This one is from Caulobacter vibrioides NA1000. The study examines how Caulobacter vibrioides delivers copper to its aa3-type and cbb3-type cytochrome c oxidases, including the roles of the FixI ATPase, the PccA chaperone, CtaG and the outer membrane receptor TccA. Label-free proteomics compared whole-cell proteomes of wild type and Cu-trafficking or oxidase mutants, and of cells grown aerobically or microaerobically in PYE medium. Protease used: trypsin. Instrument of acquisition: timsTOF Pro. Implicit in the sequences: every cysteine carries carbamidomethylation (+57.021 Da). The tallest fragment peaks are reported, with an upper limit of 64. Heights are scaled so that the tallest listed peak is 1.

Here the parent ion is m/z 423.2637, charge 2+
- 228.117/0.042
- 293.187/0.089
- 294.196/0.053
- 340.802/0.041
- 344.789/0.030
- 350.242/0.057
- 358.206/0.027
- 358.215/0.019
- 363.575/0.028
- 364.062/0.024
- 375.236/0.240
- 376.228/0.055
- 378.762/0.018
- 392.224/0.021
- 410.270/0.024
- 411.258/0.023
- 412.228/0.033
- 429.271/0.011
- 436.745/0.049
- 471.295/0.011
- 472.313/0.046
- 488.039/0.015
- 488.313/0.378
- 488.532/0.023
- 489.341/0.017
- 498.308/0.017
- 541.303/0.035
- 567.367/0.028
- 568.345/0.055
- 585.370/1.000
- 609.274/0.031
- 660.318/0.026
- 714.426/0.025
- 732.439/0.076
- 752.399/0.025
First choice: LFPILSR
Confidence: confident, 99%
Modifications: none | Precursor error: -5.0 ppm | Share of listed intensity explained: 73% | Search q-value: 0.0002 | Source protein: NTF2 superfamily protein (CCNA_03898, A0A0H3ICS7) | Residues: 4-10 | Organism: Caulobacter vibrioides | Stretches of unproven order: L5-R7
Fragment ions: y5^2+ 293.19 | y3-NH3 358.21 | b3 358.22 | y3 375.24 | internal-PILS 411.26 | b4 471.30 | y4 488.31 | y5-H2O 567.37 | y5-NH3 568.35 | y5 585.37 | y6-H2O 714.43 | y6 732.44